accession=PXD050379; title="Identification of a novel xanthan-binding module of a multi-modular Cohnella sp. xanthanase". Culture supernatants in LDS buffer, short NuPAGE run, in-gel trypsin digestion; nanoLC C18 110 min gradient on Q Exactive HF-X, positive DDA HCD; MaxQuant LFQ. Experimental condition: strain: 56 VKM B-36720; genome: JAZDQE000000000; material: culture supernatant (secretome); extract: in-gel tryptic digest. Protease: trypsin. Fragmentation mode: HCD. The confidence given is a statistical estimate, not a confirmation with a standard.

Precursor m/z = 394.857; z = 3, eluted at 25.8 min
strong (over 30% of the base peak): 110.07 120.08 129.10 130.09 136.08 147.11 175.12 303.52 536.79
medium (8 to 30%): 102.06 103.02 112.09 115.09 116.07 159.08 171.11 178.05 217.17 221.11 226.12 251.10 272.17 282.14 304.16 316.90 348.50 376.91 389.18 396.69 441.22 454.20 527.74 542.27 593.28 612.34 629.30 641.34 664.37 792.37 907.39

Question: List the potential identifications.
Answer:
  KFDYSTHER (very high)

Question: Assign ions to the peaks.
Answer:
175.12: y1
304.16: y2
441.22: y3
221.11: y3(2+)
542.27: y4
629.30: y5
792.37: y6
396.69: y6(2+)
907.39: y7
454.20: y7(2+)
527.74: y8(2+)
389.18: p-NH3(3+)
251.10: internal YS
102.06: imm(E)
110.07: imm(H)
112.09: imm(R-NH3)
120.08: imm(F)
136.08: imm(Y)

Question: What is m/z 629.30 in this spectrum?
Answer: The signal at m/z 629.30 is annotated y5: the last 5 residues (STHER), charge 1+.

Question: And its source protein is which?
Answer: PrkA family serine protein kinase (KB449_06955, A0ABT6TCZ9, Cohnella hashimotonis), residues 558 to 566.

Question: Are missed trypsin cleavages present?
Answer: 1, located after K1.